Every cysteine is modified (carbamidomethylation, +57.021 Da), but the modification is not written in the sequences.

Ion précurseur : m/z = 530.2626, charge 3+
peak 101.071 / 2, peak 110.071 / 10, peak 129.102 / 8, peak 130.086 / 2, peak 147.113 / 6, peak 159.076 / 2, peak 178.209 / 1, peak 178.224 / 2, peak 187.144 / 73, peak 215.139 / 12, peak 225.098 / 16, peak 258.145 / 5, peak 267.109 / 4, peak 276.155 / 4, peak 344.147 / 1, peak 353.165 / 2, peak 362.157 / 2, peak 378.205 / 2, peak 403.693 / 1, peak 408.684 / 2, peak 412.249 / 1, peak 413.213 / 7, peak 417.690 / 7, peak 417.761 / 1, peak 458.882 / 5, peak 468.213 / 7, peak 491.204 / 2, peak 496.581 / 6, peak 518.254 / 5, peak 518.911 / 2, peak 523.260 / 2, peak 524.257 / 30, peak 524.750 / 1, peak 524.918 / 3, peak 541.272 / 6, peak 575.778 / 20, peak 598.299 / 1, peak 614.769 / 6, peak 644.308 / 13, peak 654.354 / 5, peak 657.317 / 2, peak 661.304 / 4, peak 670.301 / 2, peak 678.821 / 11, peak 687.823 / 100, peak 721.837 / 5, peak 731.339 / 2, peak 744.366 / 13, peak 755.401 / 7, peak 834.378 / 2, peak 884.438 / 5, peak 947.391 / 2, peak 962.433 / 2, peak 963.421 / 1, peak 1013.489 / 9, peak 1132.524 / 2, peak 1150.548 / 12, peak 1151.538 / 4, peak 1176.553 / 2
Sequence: TLSHHEETLQHEK
Posterior probability: 0.99
Modified residues: none; Molecular formula: C67H105N21O24; Neutral mass: 1587.766 Da; Order taken from the database: none
Fragment annotation: 687.823 y11²⁺, 187.144 a2, 524.257 precursor-H2O³⁺, 575.778 y9²⁺, 225.098 internal SH, 644.308 y10²⁺, 744.366 y12²⁺, 215.139 b2, 1150.548 y9, 678.821 y11-H2O²⁺, 110.071 immonium H, 1013.489 y8, 129.102 y1-H2O, 755.401 y6, 417.690 b7²⁺, 468.213 b8²⁺, 413.213 y3, 496.581 y12³⁺, 147.113 y1, 541.272 y4, 721.837 b12²⁺, 884.438 y7, 654.354 y5, 258.145 y2-H2O, 458.882 y11³⁺, 267.109 internal HE, 276.155 y2, 1151.538 y9 13C, 491.204 internal SHHE, 130.086 y1-NH3, 101.071 immonium Q, 657.317 b11²⁺, 523.260 y4-H2O, 834.378 b7, 353.165 b6²⁺, 362.157 internal SHH, 408.684 b7-H2O²⁺, 378.205 y6²⁺, 1176.553 b10, 1132.524 y9-H2O, 524.750 b9²⁺, 344.147 internal SHH-H2O

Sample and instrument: For these measurements the instrument was Orbitrap Fusion ETD and fragmentation was done by HCD. The peptides are synthetic standards.